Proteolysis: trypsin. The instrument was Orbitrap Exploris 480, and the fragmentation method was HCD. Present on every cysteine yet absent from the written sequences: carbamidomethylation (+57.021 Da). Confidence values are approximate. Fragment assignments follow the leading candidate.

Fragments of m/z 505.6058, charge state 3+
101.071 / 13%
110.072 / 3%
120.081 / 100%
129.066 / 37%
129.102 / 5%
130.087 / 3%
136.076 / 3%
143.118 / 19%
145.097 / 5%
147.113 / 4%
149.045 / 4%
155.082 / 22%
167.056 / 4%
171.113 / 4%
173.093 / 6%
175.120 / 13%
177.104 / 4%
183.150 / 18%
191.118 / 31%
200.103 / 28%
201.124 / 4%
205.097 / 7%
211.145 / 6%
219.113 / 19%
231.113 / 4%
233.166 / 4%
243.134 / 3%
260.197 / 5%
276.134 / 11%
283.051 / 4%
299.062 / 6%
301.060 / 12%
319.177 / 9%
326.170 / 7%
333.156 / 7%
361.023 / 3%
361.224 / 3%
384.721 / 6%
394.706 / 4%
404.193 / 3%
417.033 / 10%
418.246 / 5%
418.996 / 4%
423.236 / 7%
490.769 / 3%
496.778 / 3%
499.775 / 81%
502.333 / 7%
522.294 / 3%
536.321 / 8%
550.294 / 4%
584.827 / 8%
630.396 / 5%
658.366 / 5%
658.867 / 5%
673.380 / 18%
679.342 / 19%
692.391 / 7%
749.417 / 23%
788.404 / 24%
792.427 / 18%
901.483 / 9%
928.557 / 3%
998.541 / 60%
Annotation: 101.07 a2, 110.07 immonium H, 120.08 immonium F, 129.07 b2, 143.12 int(GI-CO), 171.11 int(GI), 175.12 y1, 177.10 int(FG-CO), 183.15 int(IP-CO), 191.12 int(AF-CO), 200.10 b3, 205.10 int(FG), 211.15 int(IP), 219.11 int(AF), 276.13 int(GAF), 326.17 int(PID), 333.16 int(GAFG), 394.71 y6++, 404.19 b5, 423.24 y3, 490.77 y8-H2O++, 499.78 y8++, 536.32 y4, 584.83 y10++, 658.37 y11++, 658.87 y11++ M+1, 673.38 y5, 788.40 y6, 901.48 y7, 998.54 y8
Interpretation: AGAFGIPIDHIFTR
Confidence in the match: 99%
Elemental formula: C71H107N19O18
Calculated mass: 1513.8041 Da
Precursor error: -5.7 ppm
Residues the ladder does not order: A1-G2, F12-T13